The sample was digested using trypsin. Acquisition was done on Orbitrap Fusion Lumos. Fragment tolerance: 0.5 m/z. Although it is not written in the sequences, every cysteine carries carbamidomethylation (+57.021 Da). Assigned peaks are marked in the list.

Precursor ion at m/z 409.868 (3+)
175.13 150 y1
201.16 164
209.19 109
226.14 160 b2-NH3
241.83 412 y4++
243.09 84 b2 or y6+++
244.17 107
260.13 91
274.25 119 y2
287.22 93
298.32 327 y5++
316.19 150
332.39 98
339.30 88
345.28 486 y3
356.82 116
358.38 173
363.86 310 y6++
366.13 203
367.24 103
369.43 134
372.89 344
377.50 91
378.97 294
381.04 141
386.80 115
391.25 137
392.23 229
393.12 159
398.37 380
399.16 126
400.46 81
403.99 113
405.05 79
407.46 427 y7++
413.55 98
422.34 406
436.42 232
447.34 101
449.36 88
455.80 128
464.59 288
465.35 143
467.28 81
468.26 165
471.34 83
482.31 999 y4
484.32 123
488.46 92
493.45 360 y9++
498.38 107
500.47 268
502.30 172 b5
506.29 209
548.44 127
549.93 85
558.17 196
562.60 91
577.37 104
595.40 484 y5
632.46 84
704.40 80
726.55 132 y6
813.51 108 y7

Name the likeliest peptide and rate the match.
NQGDSMIHAVR [0.99]

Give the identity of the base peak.
The ion observed at m/z 482.31 is y4. It represents the last 4 residues (HAVR), charge 1+.

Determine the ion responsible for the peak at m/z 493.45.
For m/z 493.45, the assignment is y9++: the last 9 residues (GDSMIHAVR), charge 2+.